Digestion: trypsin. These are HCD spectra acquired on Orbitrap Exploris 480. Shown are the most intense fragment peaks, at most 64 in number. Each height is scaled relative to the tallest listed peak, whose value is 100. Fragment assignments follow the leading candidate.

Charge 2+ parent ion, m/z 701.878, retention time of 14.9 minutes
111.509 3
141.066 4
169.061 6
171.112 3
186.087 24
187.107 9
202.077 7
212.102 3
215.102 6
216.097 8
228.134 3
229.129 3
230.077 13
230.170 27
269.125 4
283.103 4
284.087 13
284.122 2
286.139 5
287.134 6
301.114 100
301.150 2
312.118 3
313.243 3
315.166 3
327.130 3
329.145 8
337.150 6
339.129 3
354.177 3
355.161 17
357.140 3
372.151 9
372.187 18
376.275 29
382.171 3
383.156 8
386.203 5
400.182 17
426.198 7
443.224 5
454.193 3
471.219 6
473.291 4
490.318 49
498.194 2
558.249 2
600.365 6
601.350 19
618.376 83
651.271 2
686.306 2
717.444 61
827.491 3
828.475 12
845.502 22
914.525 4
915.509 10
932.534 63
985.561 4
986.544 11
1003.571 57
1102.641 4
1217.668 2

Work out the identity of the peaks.
376.275 y1+ +K(tmt) | 490.318 y2+ +N | 618.376 y3+ +Q | 717.444 y4+ +V | 845.502 y5+ +Q | 932.534 y6+ +S | 1003.571 y7+ +A | 1102.641 y8+ +V | 1217.668 y9+ +D | 186.087 b2+ +AN | 301.114 b3+ +D | 400.182 b4+ +V | 471.219 b5+ +A | 558.249 b6+ +S | 686.306 b7+ +Q | 473.291 y2-NH3+ | 600.365 y3-H2O+ | 601.350 y3-NH3+ | 828.475 y5-NH3+ | 914.525 y6-H2O+ | 915.509 y6-NH3+ | 985.561 y7-H2O+ | 986.544 y7-NH3+ | 169.061 b2-NH3+ | 283.103 b3-H2O+ | 284.087 b3-NH3+ | 382.171 b4-H2O+ | 383.156 b4-NH3+ | 454.193 b5-NH3+ | 372.187 a4+ | 443.224 a5+ | 171.112 int VA | 187.107 int DV-CO | 215.102 int DV | 216.097 int SQ | 228.134 int QV | 230.077 int ND | 269.125 int ASQ-H2O | 286.139 int DVA | 287.134 int ASQ | 315.166 int SQV | 329.145 int NDV | 386.203 int VASQ | 230.170 intact tag

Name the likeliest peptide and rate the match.
ANDVASQVQNK(tmt)
Estimated probability: 0.99
Lower-ranked matches: none found

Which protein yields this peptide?
YtxH domain-containing protein (EG352_04570, A0A1Z3W0W3, Chryseobacterium indologenes), residues 55 to 65 (other genes whose proteins hold it: 1).

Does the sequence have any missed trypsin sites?
It has none.

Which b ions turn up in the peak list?
b2, b3, b4, b5, b6 and b7.